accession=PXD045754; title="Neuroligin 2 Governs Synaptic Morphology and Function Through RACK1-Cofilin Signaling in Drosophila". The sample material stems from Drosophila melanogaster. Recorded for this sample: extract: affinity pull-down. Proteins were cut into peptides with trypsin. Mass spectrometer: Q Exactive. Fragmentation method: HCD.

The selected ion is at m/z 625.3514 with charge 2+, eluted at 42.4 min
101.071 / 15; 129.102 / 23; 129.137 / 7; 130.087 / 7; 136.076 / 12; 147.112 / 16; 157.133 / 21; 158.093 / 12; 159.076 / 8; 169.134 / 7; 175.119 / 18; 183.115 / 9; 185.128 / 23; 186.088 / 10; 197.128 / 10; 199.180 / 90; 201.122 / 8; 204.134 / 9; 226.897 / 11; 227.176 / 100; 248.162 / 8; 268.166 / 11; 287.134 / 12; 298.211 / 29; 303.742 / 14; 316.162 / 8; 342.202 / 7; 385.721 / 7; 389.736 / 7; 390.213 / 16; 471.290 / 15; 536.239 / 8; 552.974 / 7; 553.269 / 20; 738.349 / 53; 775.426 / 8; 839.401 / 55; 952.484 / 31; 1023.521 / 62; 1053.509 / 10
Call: ILALTGQYGTGR
Confidence: 99%
Other contenders: nothing close
Theoretical neutral mass: 1248.6826 Da; Cleavages seen: 7 of 11; Source protein: Calcium-transporting ATPase sarcoplasmic/endoplasmic reticulum type (SERCA, P22700); Position in protein: 545-556; Precursor neutral mass: 1248.688 Da; Order not fixed by the main ion series: G6-Q7, G9-G11
What each peak is: immonium Q at 101.07, immonium Y at 136.08, int LA-CO at 157.13, y1-NH3 at 158.09, int TG at 159.08, y1 at 175.12, int LA at 185.13, int GQ at 186.09, a2 at 199.18, b2 at 227.18, int TGQ at 287.13, b3 at 298.21, y3-NH3 at 316.16, y4 at 390.21, y5-NH3 at 536.24, y5 at 553.27, y7 at 738.35, y8 at 839.40, y9 at 952.48, y10 at 1023.52